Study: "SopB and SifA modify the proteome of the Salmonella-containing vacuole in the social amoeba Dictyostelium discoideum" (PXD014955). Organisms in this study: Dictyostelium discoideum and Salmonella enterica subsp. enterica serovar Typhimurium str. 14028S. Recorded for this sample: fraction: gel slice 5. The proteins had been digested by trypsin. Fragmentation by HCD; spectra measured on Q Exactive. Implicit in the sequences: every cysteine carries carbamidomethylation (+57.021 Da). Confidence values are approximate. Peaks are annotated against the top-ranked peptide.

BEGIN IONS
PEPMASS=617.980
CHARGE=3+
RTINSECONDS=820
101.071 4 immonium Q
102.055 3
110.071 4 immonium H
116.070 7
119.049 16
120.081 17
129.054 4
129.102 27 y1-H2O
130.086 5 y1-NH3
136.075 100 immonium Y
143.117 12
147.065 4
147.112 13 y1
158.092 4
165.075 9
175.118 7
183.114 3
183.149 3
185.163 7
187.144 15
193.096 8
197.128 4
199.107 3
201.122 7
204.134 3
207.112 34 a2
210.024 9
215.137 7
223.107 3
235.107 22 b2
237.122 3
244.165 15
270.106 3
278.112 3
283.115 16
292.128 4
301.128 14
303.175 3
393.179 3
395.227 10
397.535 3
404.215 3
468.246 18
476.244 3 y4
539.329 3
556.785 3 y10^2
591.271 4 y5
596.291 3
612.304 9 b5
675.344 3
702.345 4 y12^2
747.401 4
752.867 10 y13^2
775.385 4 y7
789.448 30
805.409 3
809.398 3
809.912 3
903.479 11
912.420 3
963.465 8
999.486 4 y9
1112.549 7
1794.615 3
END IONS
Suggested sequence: YAITYQLSHAIDNTNK
Estimated probability: 0.99
Modifications: none
Backbone bonds with an ion: 10 of 15
Measured neutral mass: 1850.918 Da
Stretches of unproven order: Y1-A2, S8-H9, A10-I11, N13-N15